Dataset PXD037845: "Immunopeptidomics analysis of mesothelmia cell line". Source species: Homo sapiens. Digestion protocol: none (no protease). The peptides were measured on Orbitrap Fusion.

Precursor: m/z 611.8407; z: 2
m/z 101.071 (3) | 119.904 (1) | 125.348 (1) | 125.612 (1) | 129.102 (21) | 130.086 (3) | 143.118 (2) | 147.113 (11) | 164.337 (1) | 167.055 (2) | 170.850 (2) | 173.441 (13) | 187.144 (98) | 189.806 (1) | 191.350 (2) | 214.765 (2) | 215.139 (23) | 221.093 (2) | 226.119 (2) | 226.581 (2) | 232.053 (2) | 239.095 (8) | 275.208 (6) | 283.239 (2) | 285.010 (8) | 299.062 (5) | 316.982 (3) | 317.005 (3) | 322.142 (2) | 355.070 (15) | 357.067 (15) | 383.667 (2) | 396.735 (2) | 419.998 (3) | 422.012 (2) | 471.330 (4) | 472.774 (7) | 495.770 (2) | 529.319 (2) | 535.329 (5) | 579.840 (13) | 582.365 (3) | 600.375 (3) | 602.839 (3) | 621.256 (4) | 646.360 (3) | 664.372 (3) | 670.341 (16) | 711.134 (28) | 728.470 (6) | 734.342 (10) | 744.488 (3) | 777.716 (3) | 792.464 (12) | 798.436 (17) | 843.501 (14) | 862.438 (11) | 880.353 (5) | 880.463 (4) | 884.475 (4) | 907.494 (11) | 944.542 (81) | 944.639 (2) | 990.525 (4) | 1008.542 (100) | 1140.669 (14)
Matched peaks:
147.113 y1 +K
275.208 y2 +K
535.329 y4 +M[Oxidation]L
664.372 y5 +E
792.464 y6 +K
396.735 y6++
907.494 y7 +D
1008.542 y8 +T
215.139 b2 +TI
129.102 y1-H2O
130.086 y1-NH3
471.330 y4-CH4SO
600.375 y5-CH4SO
646.360 y5-H2O
728.470 y6-CH4SO
944.542 y8-CH4SO
990.525 y8-H2O
495.770 y8-H2O++
670.341 b6-H2O
884.475 b8-CH4SO
187.144 a2
579.840 precursor-CH4SO++
602.839 precursor-H2O++
Match: TITDKEM[Oxidation]LKK, very high
Chemical formula: C52H95N13O18S | Matched intensity: 65% | Bond coverage: 7 of 9 | Source protein: Ankyrin repeat domain-containing protein 17 (ANKRD17, O75179) | Position in protein: 1424-1433 | Species: Homo sapiens | Measured neutral mass: 1221.667 Da